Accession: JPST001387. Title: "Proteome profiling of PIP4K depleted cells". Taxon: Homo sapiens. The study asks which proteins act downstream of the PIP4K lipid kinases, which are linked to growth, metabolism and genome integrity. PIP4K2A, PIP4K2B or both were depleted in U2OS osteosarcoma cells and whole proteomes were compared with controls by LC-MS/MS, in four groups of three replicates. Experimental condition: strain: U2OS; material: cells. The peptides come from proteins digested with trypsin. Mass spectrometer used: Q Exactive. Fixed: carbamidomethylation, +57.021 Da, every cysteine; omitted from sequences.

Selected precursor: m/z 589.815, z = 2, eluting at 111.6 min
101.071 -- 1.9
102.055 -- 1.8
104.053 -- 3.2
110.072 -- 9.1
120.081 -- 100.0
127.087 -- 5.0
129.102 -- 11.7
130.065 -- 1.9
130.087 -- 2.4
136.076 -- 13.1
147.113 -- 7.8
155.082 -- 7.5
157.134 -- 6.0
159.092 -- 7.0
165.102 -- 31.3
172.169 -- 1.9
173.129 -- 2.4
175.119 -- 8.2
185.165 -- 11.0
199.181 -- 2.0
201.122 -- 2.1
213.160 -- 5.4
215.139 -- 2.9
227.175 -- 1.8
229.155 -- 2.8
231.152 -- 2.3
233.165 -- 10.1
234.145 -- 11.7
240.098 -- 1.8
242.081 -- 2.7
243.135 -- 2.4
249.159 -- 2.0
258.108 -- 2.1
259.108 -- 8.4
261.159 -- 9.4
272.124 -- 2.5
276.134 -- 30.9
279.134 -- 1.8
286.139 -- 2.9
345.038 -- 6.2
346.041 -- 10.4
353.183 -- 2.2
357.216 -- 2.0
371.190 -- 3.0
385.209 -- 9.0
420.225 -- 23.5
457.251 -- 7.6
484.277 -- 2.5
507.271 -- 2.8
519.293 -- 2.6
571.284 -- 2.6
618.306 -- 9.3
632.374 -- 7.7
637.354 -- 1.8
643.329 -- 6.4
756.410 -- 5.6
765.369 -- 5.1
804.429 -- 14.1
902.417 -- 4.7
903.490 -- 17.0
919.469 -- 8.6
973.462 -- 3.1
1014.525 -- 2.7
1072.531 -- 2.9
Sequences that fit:
1. FQVGDLVWSK (0.99)
Modified residues: none | Calculated mass: 1177.6132 Da | Species: Homo sapiens | Precursor neutral mass: 1177.615 Da
Marked peaks:
101.071 -- 1.9 = Imm-Q
102.055 -- 1.8 = ?
104.053 -- 3.2 = ?
110.072 -- 9.1 = ?
120.081 -- 100.0 = Imm-F
127.087 -- 5.0 = ?
129.102 -- 11.7 = y1-H2O
130.065 -- 1.9 = ?
130.087 -- 2.4 = y1-NH3
136.076 -- 13.1 = ?
147.113 -- 7.8 = y1
155.082 -- 7.5 = ?
157.134 -- 6.0 = ?
159.092 -- 7.0 = Imm-W
165.102 -- 31.3 = ?
172.169 -- 1.9 = ?
173.129 -- 2.4 = ?
175.119 -- 8.2 = ?
185.165 -- 11.0 = internal LV-CO
199.181 -- 2.0 = ?
201.122 -- 2.1 = ?
213.160 -- 5.4 = internal LV
215.139 -- 2.9 = ?
227.175 -- 1.8 = ?
229.155 -- 2.8 = ?
231.152 -- 2.3 = ?
233.165 -- 10.1 = ?
234.145 -- 11.7 = y2
240.098 -- 1.8 = ?
242.081 -- 2.7 = ?
243.135 -- 2.4 = ?
249.159 -- 2.0 = ?
258.108 -- 2.1 = ?
259.108 -- 8.4 = b2-NH3
261.159 -- 9.4 = ?
272.124 -- 2.5 = internal VGD
276.134 -- 30.9 = b2
279.134 -- 1.8 = ?
286.139 -- 2.9 = internal GDL
345.038 -- 6.2 = ?
346.041 -- 10.4 = ?
353.183 -- 2.2 = ?
357.216 -- 2.0 = ?
371.190 -- 3.0 = ?
385.209 -- 9.0 = internal VGDL
420.225 -- 23.5 = y3
457.251 -- 7.6 = ?
484.277 -- 2.5 = ?
507.271 -- 2.8 = y9-H2O++
519.293 -- 2.6 = y4
571.284 -- 2.6 = ?
618.306 -- 9.3 = ?
632.374 -- 7.7 = y5
637.354 -- 1.8 = ?
643.329 -- 6.4 = ?
756.410 -- 5.6 = ?
765.369 -- 5.1 = ?
804.429 -- 14.1 = y7
902.417 -- 4.7 = ?
903.490 -- 17.0 = y8
919.469 -- 8.6 = ?
973.462 -- 3.1 = ?
1014.525 -- 2.7 = y9-NH3
1072.531 -- 2.9 = ?